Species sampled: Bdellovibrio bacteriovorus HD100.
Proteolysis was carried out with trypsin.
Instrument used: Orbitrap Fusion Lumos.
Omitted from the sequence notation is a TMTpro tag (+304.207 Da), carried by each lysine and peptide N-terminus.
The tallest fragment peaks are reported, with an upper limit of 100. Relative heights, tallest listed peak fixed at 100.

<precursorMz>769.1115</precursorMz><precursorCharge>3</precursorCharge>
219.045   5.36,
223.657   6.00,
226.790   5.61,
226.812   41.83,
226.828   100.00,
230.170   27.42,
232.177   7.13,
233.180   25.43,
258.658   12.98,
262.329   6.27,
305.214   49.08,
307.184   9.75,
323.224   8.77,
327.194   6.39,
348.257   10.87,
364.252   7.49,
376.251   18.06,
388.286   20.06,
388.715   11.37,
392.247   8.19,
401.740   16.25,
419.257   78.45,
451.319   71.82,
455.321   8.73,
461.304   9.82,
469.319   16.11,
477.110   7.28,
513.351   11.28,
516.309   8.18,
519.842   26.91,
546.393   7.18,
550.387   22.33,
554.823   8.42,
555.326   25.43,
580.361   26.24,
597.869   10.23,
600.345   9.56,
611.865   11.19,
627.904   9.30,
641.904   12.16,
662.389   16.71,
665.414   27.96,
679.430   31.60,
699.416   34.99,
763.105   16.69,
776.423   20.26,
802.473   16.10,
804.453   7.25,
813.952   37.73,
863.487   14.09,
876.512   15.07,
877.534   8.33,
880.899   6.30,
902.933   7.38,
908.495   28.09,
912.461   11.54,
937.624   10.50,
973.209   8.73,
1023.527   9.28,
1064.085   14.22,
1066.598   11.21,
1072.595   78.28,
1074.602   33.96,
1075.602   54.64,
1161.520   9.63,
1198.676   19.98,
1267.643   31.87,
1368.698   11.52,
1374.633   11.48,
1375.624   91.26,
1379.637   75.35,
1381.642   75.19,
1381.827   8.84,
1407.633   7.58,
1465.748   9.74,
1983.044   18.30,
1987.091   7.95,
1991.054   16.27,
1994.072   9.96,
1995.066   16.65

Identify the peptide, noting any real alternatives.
{"SLKTPFDNDVEK": "99%"}

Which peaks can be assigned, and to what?
451.319 is y1; 580.361 is y2; 679.430 is y3; 908.495 is y5; 1023.527 is y6; 1267.643 is y8; 1368.698 is y9; 392.247 is b1; 937.624 is b3; 469.319 is b3++; 519.842 is b4++; 641.904 is b6++; 699.416 is b7++; 813.952 is b9++; 863.487 is b10++; 364.252 is a1; 763.105 is precursor-H2O+++; 305.214 is intact tag
Probable second peptide in the scan: NPPYFEGM[Oxidation]ALKPEAVHDVK, charge 4, m/z 768.42; its peaks: 516.309 is b2; 550.387 is y2; 665.414 is y3; 776.423 is b4; 802.473 is y4; 1198.676 is y8